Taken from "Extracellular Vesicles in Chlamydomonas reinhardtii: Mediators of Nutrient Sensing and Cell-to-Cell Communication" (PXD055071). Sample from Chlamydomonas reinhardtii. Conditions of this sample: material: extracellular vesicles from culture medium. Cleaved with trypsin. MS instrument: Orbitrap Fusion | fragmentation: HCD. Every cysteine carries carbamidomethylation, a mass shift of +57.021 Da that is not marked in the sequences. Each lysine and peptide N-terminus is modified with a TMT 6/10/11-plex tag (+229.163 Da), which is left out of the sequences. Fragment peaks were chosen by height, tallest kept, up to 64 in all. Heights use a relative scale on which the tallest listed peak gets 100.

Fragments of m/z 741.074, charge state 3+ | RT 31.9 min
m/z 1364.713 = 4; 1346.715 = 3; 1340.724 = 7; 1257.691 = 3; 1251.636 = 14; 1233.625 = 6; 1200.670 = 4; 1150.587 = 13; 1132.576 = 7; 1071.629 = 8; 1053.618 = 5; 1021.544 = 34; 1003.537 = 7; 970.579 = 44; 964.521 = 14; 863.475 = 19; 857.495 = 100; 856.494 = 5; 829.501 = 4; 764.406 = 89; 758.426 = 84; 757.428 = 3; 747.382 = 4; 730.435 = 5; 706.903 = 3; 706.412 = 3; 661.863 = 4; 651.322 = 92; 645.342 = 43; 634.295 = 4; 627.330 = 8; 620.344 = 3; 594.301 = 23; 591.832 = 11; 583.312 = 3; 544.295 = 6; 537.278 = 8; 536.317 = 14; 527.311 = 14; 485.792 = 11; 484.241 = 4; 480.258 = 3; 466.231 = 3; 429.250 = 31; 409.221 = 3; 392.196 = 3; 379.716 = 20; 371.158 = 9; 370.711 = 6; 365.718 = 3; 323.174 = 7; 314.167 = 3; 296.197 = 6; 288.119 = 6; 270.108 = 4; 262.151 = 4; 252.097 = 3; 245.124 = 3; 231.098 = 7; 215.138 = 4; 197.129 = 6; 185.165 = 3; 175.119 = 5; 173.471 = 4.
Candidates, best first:
- EANTLVLTEGTVLGGGAFSR	confident
Intensity explained: 80%; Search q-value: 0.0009; Observed mass: 2220.200 Da
Assignments: {"857.495": "b6", "651.322": "y7", "764.406": "y8", "758.426": "b5", "970.579": "b7", "645.342": "b4", "1021.544": "y11", "594.301": "y6", "863.475": "y9", "964.521": "y10", "1251.636": "y13", "1150.587": "y12", "1071.629": "b8", "537.278": "y5", "627.330": "b4-H2O", "1003.537": "y11-H2O", "231.098": "int. TE", "1340.724": "b11-H2O", "1132.576": "y12-H2O", "544.295": "b3", "1233.625": "y13-H2O", "197.129": "int. TL-H2O", "288.119": "int. TEG", "175.119": "y1", "730.435": "a5", "1053.618": "b8-H2O", "270.108": "int. TEG-H2O", "1364.713": "y14", "215.138": "int. TL", "262.151": "y2", "634.295": "y7-NH3", "829.501": "a6", "1200.670": "b9", "747.382": "y8-NH3", "480.258": "y4", "409.221": "y3", "1346.715": "y14-H2O", "245.124": "y2-NH3", "1257.691": "b10", "392.196": "y3-NH3"}